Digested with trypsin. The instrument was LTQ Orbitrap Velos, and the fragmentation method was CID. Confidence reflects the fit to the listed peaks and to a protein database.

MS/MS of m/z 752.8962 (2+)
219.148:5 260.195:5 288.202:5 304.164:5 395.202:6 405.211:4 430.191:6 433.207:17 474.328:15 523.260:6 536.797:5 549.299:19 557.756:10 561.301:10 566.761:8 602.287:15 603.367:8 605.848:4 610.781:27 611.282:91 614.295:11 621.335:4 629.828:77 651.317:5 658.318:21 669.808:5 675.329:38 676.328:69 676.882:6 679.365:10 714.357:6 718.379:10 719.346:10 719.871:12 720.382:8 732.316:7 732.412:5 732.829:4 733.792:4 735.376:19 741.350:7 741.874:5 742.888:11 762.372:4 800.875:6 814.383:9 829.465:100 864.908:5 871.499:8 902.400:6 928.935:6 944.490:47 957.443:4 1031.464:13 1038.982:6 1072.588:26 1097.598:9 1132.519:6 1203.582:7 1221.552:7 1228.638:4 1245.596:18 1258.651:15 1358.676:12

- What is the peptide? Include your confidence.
  FVGEKDPEETILK (secure)

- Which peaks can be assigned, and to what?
  260.195 is y2, 474.328 is y4, 603.367 is y5, 732.412 is y6, 829.465 is y7, 944.490 is y8, 1072.588 is y9, 536.797 is y9++, 1258.651 is y11, 629.828 is y11++, 679.365 is y12++, 304.164 is b3, 433.207 is b4, 561.301 is b5, 676.328 is b6, 1031.464 is b9, 1132.519 is b10, 566.761 is b10++, 1245.596 is b11, 1358.676 is b12, 658.318 is b6-H2O, 557.756 is b10-H2O++, 614.295 is b11-H2O++, 219.148 is a2, 405.211 is a4, 430.191 is int. GEKD

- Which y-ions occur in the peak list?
  y2, y4, y5, y6, y7, y8, y9, y11 and y12.

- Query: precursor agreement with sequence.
  We calculate m/z 752.8983, so the error is -2.8 ppm.

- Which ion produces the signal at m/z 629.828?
  m/z 629.828 is identified as y11++, representing the last 11 residues (GEKDPEETILK), charge 2+.